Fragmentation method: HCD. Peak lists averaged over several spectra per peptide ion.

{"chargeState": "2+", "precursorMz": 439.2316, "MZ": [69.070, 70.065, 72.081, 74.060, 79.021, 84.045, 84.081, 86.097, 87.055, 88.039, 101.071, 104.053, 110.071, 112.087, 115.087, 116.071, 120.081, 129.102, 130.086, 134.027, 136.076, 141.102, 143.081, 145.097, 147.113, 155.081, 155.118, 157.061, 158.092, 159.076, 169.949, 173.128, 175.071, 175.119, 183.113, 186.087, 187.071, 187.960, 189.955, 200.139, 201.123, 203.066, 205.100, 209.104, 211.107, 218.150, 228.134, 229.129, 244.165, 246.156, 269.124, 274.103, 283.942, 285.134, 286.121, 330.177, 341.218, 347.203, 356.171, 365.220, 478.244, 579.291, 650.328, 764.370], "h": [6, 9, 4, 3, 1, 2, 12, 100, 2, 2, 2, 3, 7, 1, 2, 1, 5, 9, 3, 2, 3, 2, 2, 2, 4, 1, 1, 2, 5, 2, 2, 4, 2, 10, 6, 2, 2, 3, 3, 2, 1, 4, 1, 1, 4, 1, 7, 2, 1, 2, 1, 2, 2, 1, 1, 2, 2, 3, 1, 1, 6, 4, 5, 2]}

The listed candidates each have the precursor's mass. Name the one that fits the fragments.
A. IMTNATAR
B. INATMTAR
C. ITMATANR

It's B: INATMTAR. How many b and y ions does each candidate match? 4 for A, 8 for B and 2 for C.

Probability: 99%
Labelled peaks: T immonium at 74.06, L/I immonium at 86.10, N immonium at 87.06, M immonium at 104.05, R-NH3 immonium at 112.09, y(1)-NH3+ at 158.09, y(1)+ at 175.12, internal NA at 186.09, a(2)+ at 200.14, b(2)-NH3+ at 211.11, b(2)+ at 228.13, y(2)-NH3+ at 229.13, y(2)+ at 246.16, y(3)-NH3+ at 330.18, y(3)+ at 347.20, y(4)+ at 478.24, y(5)+ at 579.29, y(6)+ at 650.33, y(7)+ at 764.37